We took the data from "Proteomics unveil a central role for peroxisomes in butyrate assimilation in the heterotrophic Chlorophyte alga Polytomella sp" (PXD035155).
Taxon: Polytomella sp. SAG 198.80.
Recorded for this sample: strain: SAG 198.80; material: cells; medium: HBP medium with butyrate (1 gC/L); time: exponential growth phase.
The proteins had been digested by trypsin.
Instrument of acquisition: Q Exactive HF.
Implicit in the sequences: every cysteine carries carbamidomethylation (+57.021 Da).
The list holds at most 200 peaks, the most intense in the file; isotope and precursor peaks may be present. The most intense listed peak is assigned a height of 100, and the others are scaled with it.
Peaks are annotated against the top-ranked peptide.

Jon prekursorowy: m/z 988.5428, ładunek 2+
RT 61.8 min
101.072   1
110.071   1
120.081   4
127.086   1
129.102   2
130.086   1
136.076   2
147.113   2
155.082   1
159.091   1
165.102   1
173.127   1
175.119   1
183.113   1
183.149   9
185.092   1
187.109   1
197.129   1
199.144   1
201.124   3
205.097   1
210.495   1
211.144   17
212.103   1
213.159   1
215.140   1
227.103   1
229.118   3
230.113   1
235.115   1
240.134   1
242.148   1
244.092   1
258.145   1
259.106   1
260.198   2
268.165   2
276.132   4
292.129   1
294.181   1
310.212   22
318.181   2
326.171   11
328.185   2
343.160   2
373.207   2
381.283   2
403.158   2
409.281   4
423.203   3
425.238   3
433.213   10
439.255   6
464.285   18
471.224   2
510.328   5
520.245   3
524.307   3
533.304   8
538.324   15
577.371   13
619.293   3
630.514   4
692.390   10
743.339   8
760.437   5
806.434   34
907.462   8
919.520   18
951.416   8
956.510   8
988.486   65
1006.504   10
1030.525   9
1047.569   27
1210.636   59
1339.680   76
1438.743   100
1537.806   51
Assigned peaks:
147.113 y1 +K
260.198 y2 +L
464.285 y4 +GF
577.371 y5 +I
692.390 y6 +D
806.434 y7 +N
919.520 y8 +I
1047.569 y9 +Q
1210.636 y10 +Y
1339.680 y11 +E
1438.743 y12 +V
1537.806 y13 +V
229.118 b2 +DI
326.171 b3 +P
439.255 b4 +I
538.324 b5 +V
129.102 y1-18
130.086 y1-17
201.124 a2
510.328 a5
183.149 int(IP-28)
199.144 int(VV)
205.097 int(GF)
211.144 int(IP)
213.159 int(IV)
242.148 int(QI)
292.129 int(YQ)
310.212 int(PIV)
318.181 int(IGF)
328.185 int(VVE)
343.160 int(IND)
409.281 int(PIVV)
101.072 immonium Q
120.081 immonium F
136.076 immonium Y
Rank 1: DIPIVVEYQINDIGFLK
Match confidence: 99%
Also possible: n/a
Modified residues: none
Molecular formula: C93H146N20O27
Precursor mass error: +2.2 ppm
Explained intensity: 73%
Backbone bonds with an ion: 14 of 16
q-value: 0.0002
Protein: DNA sliding clamp PCNA (PPAR00522_LOCUS1929, A0A6U0TM54)
Observed mass: 1975.071 Da
Order not fixed by the main ion series: D1-I2, G14-F15